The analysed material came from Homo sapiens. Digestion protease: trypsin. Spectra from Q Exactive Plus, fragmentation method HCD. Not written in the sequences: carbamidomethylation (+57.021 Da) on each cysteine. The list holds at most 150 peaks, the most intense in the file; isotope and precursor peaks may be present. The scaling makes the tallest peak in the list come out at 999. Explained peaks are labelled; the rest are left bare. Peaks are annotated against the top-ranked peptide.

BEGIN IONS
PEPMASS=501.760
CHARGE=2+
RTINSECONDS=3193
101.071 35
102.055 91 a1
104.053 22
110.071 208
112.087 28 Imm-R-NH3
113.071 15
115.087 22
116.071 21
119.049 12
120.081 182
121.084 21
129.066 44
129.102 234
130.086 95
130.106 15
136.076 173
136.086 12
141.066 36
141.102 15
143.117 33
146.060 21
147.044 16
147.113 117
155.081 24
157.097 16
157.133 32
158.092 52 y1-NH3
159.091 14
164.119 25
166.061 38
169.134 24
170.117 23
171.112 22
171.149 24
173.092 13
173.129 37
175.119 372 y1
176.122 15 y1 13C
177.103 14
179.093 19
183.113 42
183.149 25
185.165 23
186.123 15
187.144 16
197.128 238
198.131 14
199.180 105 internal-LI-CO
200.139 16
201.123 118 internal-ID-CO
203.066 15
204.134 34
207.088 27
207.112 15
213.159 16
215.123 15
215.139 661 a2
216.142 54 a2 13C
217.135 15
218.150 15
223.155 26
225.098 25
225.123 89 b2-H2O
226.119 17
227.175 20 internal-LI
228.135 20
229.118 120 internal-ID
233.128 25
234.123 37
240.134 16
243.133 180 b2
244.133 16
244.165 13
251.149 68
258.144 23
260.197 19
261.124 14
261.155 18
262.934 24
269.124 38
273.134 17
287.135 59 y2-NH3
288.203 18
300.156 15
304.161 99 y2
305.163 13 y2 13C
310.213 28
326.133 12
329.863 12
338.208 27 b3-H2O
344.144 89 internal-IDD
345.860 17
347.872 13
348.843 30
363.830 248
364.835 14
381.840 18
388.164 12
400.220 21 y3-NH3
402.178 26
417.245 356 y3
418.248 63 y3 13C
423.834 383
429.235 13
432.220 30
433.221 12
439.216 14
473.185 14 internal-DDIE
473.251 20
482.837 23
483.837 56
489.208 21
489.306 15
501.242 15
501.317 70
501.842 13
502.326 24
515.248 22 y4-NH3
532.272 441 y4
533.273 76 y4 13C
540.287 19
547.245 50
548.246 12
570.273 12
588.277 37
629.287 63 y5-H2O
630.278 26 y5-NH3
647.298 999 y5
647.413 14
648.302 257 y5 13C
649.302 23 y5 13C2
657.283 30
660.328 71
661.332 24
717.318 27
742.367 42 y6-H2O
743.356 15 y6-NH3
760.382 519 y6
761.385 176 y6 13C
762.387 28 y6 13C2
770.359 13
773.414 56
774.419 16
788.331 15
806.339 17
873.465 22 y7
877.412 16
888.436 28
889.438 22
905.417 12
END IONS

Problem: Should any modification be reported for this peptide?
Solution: Negative.

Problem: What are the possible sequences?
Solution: ELIDDIER (confident)

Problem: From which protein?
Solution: Cytohesin-3 (CYTH3, O43739), residues 33 to 40.

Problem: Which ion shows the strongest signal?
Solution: The signal at m/z 647.298 is annotated y5: the last 5 residues (DDIER), charge 1+.